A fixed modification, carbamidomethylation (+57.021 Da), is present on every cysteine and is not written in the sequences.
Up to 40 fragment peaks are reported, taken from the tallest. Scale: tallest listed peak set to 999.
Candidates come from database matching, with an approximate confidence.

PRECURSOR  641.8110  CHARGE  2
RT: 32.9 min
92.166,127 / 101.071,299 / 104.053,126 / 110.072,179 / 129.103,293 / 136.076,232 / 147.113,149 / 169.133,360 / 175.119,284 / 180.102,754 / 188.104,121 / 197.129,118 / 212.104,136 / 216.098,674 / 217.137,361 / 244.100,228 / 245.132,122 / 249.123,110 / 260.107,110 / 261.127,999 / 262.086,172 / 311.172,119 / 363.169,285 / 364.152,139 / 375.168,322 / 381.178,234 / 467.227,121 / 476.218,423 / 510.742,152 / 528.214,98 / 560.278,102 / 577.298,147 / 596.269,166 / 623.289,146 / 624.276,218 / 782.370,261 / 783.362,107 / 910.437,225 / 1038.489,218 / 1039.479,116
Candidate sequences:
1. LMQQSVEYER	very high
Modifications: none; Calculated monoisotopic mass: 1281.6023 Da; Precursor error: +4.0 ppm; Matched intensity: 27%; Bond coverage: 6 of 9; Taxon: Mus musculus; Precursor neutral mass: 1281.607 Da
Marked peaks:
92.166,127 <?> / 101.071,299 <Q immonium> / 104.053,126 <M immonium> / 110.072,179 <?> / 129.103,293 <?> / 136.076,232 <Y immonium> / 147.113,149 <?> / 169.133,360 <?> / 175.119,284 <y_1> / 180.102,754 <?> / 188.104,121 <?> / 197.129,118 <?> / 212.104,136 <?> / 216.098,674 <?> / 217.137,361 <a_2> / 244.100,228 <?> / 245.132,122 <b_2> / 249.123,110 <?> / 260.107,110 <?> / 261.127,999 <?> / 262.086,172 <?> / 311.172,119 <?> / 363.169,285 <?> / 364.152,139 <?> / 375.168,322 <?> / 381.178,234 <?> / 467.227,121 <y_3> / 476.218,423 <?> / 510.742,152 <y_8-18^2> / 528.214,98 <?> / 560.278,102 <?> / 577.298,147 <?> / 596.269,166 <y_4> / 623.289,146 <?> / 624.276,218 <?> / 782.370,261 <y_6> / 783.362,107 <?> / 910.437,225 <y_7> / 1038.489,218 <y_8> / 1039.479,116 <?>

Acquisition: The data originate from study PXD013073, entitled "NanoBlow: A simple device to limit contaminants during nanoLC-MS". Sampled organism(s): Mus musculus. The sample: material: brain tryptic digest; dose: 100 ng peptide injected. Protease: trypsin. MS instrument: Q Exactive | fragmentation: HCD.